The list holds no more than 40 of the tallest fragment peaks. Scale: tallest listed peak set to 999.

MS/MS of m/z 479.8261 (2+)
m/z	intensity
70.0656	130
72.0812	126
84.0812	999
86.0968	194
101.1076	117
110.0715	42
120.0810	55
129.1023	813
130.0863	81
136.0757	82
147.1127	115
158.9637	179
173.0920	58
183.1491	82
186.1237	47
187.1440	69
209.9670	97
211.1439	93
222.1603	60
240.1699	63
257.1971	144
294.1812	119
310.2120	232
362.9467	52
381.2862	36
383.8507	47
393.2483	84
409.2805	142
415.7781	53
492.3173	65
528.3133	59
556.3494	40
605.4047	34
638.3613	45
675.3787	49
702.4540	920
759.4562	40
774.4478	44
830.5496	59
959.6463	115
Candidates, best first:
  KKPIVVFK - very strong
Modifications: none
Molecular formula: C48H83N11O9
Theoretical neutral mass: 957.6375 Da
Error: +0.1 ppm
Intensity explained: 81%
Bond coverage: 7 of 7
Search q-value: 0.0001
Protein: CoA-binding protein (NVIE_003120, A0A060HMT2)
Taxon: Nitrososphaera viennensis
Precursor neutral mass: 957.638 Da
Residues whose order the peaks leave open: none
Matched peaks:
mz,ion
70.0656,Imm-P
72.0812,Imm-V
84.0812,Imm-K-NH3
86.0968,Imm-L/I
101.1076,a1
120.0810,Imm-F
129.1023,y1-H2O
130.0863,y1-NH3
147.1127,y1
183.1491,internal-PI-CO
211.1439,internal-PI
240.1699,b2-NH3
257.1971,b2
294.1812,y2
310.2120,internal-PIV
393.2483,y3
409.2805,internal-PIVV
415.7781,y7^2
492.3173,y4
556.3494,internal-PIVVF
605.4047,y5
702.4540,y6
830.5496,y7

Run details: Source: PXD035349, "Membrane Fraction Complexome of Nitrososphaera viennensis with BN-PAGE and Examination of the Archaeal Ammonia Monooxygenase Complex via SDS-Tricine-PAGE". The sample was sourced from Nitrososphaera viennensis EN76. Membrane fractions were isolated by ultracentrifugation, solubilised with DDM and separated by 3-12% BN-PAGE or 15% SDS-Tricine-PAGE. Gel bands were reduced, alkylated and digested with trypsin, chymotrypsin or GluC, then desalted on C18 StageTips. Analysis by nanoLC-MS/MS on a Q Exactive HF-X with HCD. Sample details: strain: EN76; material: membrane fraction; medium: freshwater medium with ammonium chloride and pyruvate; setting: continuous bioreactor culture; extract: n-dodecyl-beta-D-maltoside solubilised membrane proteins, gel bands. The proteins were cleaved with trypsin. Charge deconvolution was applied to those fragments whose charge was readable.